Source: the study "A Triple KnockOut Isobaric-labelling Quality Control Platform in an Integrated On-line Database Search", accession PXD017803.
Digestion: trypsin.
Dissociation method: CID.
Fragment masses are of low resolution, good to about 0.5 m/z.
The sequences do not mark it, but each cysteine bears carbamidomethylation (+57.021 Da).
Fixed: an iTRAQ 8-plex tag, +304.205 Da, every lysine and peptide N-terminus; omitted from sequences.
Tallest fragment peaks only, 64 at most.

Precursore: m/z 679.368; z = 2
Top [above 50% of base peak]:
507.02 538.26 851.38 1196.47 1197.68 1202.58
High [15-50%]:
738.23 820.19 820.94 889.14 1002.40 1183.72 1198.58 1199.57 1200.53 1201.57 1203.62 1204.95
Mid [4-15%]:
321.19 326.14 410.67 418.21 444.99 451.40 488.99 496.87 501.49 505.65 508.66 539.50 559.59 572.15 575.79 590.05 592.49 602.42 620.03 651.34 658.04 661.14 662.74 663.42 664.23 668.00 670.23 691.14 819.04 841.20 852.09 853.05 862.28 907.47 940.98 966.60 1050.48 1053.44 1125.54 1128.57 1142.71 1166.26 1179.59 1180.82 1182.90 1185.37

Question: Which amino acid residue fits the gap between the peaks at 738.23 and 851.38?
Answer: The gap amounts to 113.15; the matching residue is leucine or isoleucine (L/I) at residue mass 113.08.

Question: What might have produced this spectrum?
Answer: SDLAESLYR
Estimated confidence: 99%

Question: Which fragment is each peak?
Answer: 851.38 [y7], 538.26 [y4], 507.02 [b2], 820.19 [b5], 1183.72 [b8], 738.23 [y6], 1002.40 [b7-H2O], 907.47 [b6], 451.40 [y3], 670.23 [prec-H2O^2], 488.99 [b2-H2O], 966.60 [y8], 602.42 [b3-H2O], 321.19 [y2-NH3], 691.14 [b4]

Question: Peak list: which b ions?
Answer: b2, b4, b5, b6 and b8.

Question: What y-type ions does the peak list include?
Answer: y3, y4, y6, y7 and y8.

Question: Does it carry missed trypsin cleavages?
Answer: None.